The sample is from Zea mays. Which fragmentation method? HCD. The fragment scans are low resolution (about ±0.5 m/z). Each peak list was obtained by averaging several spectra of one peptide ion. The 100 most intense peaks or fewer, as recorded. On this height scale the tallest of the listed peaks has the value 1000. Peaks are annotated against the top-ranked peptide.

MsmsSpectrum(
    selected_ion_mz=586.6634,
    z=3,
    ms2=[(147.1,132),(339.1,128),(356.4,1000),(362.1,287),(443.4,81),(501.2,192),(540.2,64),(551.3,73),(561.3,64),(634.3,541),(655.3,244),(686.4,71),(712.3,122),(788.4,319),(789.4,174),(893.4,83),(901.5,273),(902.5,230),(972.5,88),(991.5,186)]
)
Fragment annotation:
634.3	y5
501.2	y14 3+
655.3	b6
972.5	y9-H2O
Call: EKNIAVIVGTVTDDKR (0.60)